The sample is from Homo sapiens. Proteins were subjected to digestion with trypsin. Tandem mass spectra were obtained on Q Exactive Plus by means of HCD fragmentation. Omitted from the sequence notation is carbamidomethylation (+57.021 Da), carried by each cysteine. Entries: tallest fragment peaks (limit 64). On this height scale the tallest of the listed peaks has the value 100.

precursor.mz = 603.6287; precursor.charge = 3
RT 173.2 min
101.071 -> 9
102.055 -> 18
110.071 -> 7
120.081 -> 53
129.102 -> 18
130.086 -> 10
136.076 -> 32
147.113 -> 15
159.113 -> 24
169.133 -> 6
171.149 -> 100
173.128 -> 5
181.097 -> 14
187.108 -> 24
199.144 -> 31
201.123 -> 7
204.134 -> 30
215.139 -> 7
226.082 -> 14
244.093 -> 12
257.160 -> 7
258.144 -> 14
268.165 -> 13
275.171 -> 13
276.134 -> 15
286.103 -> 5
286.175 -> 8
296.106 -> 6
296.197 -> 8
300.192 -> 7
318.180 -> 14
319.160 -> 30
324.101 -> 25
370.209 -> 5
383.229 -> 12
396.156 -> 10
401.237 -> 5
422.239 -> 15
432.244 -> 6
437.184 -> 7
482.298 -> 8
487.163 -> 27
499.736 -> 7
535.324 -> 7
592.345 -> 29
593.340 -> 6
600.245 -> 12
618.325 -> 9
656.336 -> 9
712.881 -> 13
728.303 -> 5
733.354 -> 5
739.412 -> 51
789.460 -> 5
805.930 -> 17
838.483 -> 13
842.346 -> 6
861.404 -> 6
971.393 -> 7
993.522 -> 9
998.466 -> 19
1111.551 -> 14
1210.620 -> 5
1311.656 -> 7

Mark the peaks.
ion	m/z
y(1)	147.113
y(2)	275.171
y(3)	422.239
y(4)	535.324
y(4)(2+)	268.165
y(5)	592.345
y(6)	739.412
y(6)(2+)	370.209
y(7)	838.483
b(2)	324.101
b(3)	487.163
b(4)	600.245
b(5)	728.303
b(6)	842.346
b(7)	971.393
y(1)-H2O	129.102
y(1)-NH3	130.086
y(2)-H2O	257.160
y(2)-NH3	258.144
a(2)	296.106
int FGL	318.180
int CYL	437.184
immonium Q	101.071
immonium E	102.055
immonium F	120.081
immonium Y	136.076

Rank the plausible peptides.
  YCYLQNEVFGLFQK (confidence 0.99)

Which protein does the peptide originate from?
Desmoplakin (DSP, P15924), residues 739 to 752.

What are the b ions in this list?
b2, b3, b4, b5, b6 and b7.

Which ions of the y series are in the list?
y1, y2, y3, y4, y5, y6 and y7.

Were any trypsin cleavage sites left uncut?
No missed sites.